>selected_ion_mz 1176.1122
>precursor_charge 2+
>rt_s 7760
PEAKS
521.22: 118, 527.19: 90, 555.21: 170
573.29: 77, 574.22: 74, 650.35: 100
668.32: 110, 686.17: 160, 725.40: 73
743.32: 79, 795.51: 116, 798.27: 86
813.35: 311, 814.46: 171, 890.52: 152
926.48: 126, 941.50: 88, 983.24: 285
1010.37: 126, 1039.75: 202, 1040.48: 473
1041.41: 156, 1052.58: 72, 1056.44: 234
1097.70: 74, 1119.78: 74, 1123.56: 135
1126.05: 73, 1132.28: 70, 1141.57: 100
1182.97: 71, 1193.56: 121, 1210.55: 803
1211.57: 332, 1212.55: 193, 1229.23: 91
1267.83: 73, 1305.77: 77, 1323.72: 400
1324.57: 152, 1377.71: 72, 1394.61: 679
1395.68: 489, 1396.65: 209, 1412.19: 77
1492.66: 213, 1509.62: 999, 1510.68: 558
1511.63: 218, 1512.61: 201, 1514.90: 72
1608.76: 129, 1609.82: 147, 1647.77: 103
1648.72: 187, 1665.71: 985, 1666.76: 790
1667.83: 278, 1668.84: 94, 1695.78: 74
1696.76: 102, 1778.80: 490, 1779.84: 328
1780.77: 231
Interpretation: GTDLWLGVDALGLNIYEK[+8.0142]DDK[+8.0142]
Probability: 0.99
Mods: a heavy SILAC label on K18 and a heavy SILAC label on K21 | Elemental formula: C93[13C]12H163N21[15N]4O35 | Calculated monoisotopic mass: 2350.2027 Da | Mass error: +3.0 ppm | Explained intensity: 78% | Backbone bonds with an ion: 14 of 20 | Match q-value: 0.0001 | Measured neutral mass: 2350.210 Da | Stretches of unproven order: G1-D3, G12-L13, K18-K21
Peak assignments: 521.22 y4; 555.21 b5-H2O; 573.29 b5; 650.35 y5; 668.32 b6-H2O; 686.17 b6; 725.40 b7-H2O; 743.32 b7; 813.35 y6; 814.46 y6 isotope; 926.48 y7; 983.24 y17^2+; 1010.37 b10-H2O; 1039.75 y18^2+; 1040.48 y8; 1041.41 y8 isotope; 1123.56 b11-H2O; 1141.57 b11; 1193.56 y10-NH3; 1210.55 y10; 1211.57 y10 isotope; 1305.77 y11-H2O; 1323.72 y11; 1324.57 y11 isotope; 1377.71 y12-NH3; 1394.61 y12; 1395.68 y12 isotope; 1492.66 y13-NH3; 1509.62 y13; 1510.68 y13 isotope; 1608.76 y14; 1609.82 y14 isotope; 1647.77 y15-H2O; 1648.72 y15-NH3; 1665.71 y15; 1666.76 y15 isotope; 1778.80 y16; 1779.84 y16 isotope

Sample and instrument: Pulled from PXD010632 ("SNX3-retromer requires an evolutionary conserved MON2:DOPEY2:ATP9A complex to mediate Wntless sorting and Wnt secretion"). The analysed material came from Homo sapiens. The sample: strain: RPE-1; material: cell lysate; extract: GFP nanotrap immunoprecipitation; silac channels: GFP (light), GFP-SNX3 (medium), GFP-SNX12 (heavy). Peptides were generated by digestion with trypsin. The mass spectrometer used was LTQ Orbitrap Velos, with CID as the fragmentation method. Fragments were measured at unit resolution, so match them within 0.5 m/z.